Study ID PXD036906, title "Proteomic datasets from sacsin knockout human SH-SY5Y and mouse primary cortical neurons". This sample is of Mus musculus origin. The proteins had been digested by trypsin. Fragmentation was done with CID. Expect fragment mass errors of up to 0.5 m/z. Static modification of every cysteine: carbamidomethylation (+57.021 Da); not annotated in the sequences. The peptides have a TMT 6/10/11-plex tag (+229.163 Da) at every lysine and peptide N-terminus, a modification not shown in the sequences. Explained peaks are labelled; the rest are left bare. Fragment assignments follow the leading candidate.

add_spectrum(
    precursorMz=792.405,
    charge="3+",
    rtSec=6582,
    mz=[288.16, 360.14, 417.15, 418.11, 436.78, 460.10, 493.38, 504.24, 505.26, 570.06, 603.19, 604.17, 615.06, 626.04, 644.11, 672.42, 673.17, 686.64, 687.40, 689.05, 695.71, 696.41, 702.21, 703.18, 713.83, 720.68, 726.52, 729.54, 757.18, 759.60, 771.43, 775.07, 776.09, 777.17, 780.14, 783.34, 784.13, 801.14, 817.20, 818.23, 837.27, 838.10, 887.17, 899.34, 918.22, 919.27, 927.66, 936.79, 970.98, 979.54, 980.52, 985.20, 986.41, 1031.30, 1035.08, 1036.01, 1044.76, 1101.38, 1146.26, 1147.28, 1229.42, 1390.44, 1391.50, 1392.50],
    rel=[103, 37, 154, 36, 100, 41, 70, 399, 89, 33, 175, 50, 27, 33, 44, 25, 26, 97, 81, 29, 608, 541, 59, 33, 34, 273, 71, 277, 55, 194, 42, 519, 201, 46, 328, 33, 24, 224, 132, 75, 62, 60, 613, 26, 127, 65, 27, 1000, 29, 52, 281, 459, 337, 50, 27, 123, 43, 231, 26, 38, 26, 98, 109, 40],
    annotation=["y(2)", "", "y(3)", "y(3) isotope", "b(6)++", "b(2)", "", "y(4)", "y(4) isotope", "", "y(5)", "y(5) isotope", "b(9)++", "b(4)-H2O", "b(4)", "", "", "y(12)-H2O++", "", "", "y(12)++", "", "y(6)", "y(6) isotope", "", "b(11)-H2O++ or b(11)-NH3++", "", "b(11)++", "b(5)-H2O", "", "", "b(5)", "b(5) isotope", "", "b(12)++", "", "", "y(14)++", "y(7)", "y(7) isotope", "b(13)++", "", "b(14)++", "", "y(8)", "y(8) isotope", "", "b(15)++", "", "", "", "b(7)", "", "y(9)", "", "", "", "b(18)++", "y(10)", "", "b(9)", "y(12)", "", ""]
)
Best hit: DDPSMPLPFDLTDVVSELR [0.99]
Modifications: only the fixed ones
Calculated monoisotopic mass: 2374.1929 Da
Explained intensity: 74%
Backbone bonds with an ion: 15 of 18
Source protein: Alpha-ketoglutarate-dependent dioxygenase FTO (Fto, Q8BGW1)
Position in protein: 476-494
Organism: Mus musculus
Residues the ladder does not order: D1-D2, P3-S4, P8-F9